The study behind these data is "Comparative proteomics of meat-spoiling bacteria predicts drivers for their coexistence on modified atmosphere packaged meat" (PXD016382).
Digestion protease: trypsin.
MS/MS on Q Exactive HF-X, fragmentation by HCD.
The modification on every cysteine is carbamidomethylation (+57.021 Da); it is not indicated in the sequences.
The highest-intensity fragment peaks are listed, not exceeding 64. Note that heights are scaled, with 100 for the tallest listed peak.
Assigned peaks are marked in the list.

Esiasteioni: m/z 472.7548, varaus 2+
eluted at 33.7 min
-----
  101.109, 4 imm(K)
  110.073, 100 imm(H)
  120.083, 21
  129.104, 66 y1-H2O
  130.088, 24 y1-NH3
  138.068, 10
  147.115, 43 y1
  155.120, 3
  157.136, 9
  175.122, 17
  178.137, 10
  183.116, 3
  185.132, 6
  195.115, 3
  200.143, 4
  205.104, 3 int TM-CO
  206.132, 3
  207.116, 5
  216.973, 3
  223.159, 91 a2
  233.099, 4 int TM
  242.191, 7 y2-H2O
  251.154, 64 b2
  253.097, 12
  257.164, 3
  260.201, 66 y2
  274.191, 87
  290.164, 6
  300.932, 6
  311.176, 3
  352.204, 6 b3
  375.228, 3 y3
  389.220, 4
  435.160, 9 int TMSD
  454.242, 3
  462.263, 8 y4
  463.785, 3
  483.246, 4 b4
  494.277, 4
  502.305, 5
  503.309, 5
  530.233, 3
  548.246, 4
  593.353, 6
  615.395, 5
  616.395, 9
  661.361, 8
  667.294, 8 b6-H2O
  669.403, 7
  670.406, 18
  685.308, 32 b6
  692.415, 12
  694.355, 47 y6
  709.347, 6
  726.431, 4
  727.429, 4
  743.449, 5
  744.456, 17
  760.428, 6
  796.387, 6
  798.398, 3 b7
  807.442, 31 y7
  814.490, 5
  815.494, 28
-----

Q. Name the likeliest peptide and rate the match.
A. HITMSDLK - 0.99
Probably mixed in: KAQLIDVR, 2+, precursor 471.80. Ions: y1 175.122, b2 200.143, y2 274.191, y3 389.220, y4 502.305, y5 615.395, b6 669.403, y6 743.449, y7 814.490